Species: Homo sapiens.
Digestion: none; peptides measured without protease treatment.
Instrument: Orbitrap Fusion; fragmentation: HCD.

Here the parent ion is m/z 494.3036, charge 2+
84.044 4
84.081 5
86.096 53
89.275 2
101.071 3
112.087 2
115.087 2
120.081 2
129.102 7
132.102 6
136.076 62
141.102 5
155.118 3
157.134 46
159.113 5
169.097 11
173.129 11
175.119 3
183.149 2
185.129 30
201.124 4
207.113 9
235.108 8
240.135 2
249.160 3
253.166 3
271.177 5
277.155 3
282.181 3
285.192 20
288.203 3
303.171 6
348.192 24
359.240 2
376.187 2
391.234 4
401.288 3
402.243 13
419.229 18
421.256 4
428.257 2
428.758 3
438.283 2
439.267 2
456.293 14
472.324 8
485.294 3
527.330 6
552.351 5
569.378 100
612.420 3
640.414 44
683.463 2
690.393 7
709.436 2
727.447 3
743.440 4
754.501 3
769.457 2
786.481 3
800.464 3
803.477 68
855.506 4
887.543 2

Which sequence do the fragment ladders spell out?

A precursor at m/z 494.3036 with charge 2+ means a neutral mass of 986.593 Da.

y series, C-terminal end first, starting from the mass of water plus a proton (19.018):
y1 132.102: +113.084 = L/I
y2 288.203: +156.101 = R
y3 401.288: +113.085 = L/I
y4 472.324: +71.036 = A
y5 569.378: +97.054 = P
y6 640.414: +71.036 = A
y7 803.477: +163.063 = Y
Beyond the last y ion, up to the whole peptide (MH+): 184.12 = a mass that would fit A + L/I

Here is the b series, read from the N-terminus and starting from a proton (1.007):
b2 185.129: +184.122 = a mass that would fit A + L/I
b3 348.192: +163.063 = Y
b4 419.229: +71.037 = A

These singly charged ions give only part of the sequence: <gap 184.122>YAPALRL. Read L as L or I.

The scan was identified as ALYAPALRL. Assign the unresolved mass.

AL accounts for the 184.122 gap (calc. 184.121).
Calculated mass 986.591 Da; observed 986.593 Da.

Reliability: confident
Labelled peaks: 86.096 (imm. L/I), 112.087 (imm. R-17), 132.102 (y1), 136.076 (imm. Y), 141.102 (internal-AP-28), 157.134 (a2), 169.097 (internal-AP), 185.129 (b2), 207.113 (internal-YA-28), 235.108 (internal-YA), 240.135 (internal-APA), 249.160 (internal-LY-28), 271.177 (y2-17), 277.155 (internal-LY), 282.181 (internal-PAL), 285.192 (y5^2), 288.203 (y2), 348.192 (b3), 391.234 (a4), 401.288 (y3), 402.243 (y7^2), 419.229 (b4), 428.758 (b8^2), 438.283 (internal-PALR), 472.324 (y4), 485.294 (parent-18^2), 552.351 (y5-17), 569.378 (y5), 640.414 (y6), 803.477 (y7)